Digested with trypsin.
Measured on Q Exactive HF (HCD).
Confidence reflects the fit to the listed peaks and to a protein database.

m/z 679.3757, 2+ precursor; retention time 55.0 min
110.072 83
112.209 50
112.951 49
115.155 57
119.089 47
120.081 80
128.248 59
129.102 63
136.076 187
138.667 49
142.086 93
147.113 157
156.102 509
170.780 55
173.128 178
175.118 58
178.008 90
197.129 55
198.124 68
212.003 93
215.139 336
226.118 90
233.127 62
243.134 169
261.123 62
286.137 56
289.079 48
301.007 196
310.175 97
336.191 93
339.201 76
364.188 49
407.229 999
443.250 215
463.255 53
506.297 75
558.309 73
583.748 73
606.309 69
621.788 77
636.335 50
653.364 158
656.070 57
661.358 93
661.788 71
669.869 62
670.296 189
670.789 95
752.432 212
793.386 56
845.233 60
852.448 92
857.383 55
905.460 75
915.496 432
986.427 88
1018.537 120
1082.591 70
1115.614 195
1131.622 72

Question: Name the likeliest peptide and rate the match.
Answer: {"LEK[Lactyl]YVFVPYK": "highly likely"}

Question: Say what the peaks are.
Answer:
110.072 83 ?
112.209 50 ?
112.951 49 ?
115.155 57 ?
119.089 47 ?
120.081 80 immonium F
128.248 59 ?
129.102 63 y_1-H2O
136.076 187 immonium Y
138.667 49 ?
142.086 93 ?
147.113 157 y_1
156.102 509 ?
170.780 55 ?
173.128 178 ?
175.118 58 ?
178.008 90 ?
197.129 55 int(VP)
198.124 68 ?
212.003 93 ?
215.139 336 a_2
226.118 90 ?
233.127 62 int(PY-CO)
243.134 169 b_2
261.123 62 int(PY)
286.137 56 ?
289.079 48 ?
301.007 196 ?
310.175 97 y_2
336.191 93 int(K[Lactyl]Y-CO)
339.201 76 ?
364.188 49 int(K[Lactyl]Y)
407.229 999 y_3
443.250 215 b_3
463.255 53 int(K[Lactyl]YV)
506.297 75 y_4
558.309 73 y_8^2+
583.748 73 ?
606.309 69 b_4
621.788 77 ?
636.335 50 y_5-NH3
653.364 158 y_5
656.070 57 ?
661.358 93 ?
661.788 71 ?
669.869 62 ?
670.296 189 ?
670.789 95 ?
752.432 212 y_6
793.386 56 ?
845.233 60 ?
852.448 92 b_6
857.383 55 ?
905.460 75 ?
915.496 432 y_7
986.427 88 ?
1018.537 120 ?
1082.591 70 ?
1115.614 195 y_8
1131.622 72 ?

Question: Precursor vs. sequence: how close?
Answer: The theoretical value, m/z 679.3737, yields a relative error of +2.9 ppm.

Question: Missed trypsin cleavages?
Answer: Zero.